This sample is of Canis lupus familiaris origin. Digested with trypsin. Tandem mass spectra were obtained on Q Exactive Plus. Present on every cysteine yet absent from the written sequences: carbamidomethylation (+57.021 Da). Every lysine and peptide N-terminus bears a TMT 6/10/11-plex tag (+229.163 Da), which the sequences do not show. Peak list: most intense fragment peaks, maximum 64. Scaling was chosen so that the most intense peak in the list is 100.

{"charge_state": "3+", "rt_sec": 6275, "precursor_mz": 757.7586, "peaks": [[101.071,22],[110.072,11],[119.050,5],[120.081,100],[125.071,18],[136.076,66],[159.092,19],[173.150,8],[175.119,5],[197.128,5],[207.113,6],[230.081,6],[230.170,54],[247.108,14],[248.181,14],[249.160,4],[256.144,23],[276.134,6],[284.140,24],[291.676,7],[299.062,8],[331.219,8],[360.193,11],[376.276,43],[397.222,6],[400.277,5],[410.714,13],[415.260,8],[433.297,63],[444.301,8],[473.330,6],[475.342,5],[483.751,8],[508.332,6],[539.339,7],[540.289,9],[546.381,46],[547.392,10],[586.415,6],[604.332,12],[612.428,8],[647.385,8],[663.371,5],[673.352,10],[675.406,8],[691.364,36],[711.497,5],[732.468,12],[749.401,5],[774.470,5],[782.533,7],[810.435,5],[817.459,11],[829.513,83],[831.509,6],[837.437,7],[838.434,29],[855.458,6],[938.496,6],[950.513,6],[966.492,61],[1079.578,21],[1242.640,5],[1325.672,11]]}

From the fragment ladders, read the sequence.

Since the precursor at m/z 757.7586 has charge 3+, its neutral mass is 2270.254 Da.

y ions in order from the C-terminus, measured from water plus a proton (19.018):
y1 376.276: +357.258 = K(+229.16)
y2 433.297: +57.021 = G
y3 546.381: +113.084 = L/I
y5 829.513: +283.132 = tentatively P + W, order unknown
Last y ion to MH+: 1441.75 = a stretch of undetermined residues

From a start of one proton (1.007), the b ions read from the N-terminal end:
b1 331.219: +330.212 = T with the terminal +229.16
b2 444.301: +113.082 = L/I
b3 604.332: +160.031 = C(+57.02)
b4 691.364: +87.032 = S
b5 838.434: +147.070 = F
b6 966.492: +128.058 = Q
b7 1079.578: +113.086 = L/I
b8 1242.640: +163.062 = Y

Given the precursor mass, the b ion at 1242.640 and the y ion at 829.513 break bonds that are 200.12 apart: tentatively L/I + S, or T + V, order unknown

Partial sequence: TLCSFQLY<200.12><283.132>LGK. Any L could be I.

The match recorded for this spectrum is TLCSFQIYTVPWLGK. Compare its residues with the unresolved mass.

Gap 200.12 -> TV (200.116)
Gap 283.132 -> PW (283.132)
Its calculated mass is 2270.254 Da, and the precursor gives 2270.254.

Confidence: 99%
Annotation:
376.276	y1
433.297	y2
546.381	y3
829.513	y5
415.260	y5^2+
331.219	b1
444.301	b2
604.332	b3
691.364	b4
838.434	b5
966.492	b6
1079.578	b7
1242.640	b8
673.352	b4-H2O
1325.672	b9-H2O
663.371	a4
810.435	a5
938.496	a6
197.128	int. VP
256.144	int. PW-CO
276.134	int. FQ
284.140	int. PW
397.222	int. PWL
101.071	immonium Q
120.081	immonium F
136.076	immonium Y
159.092	immonium W
230.170	cleaved tag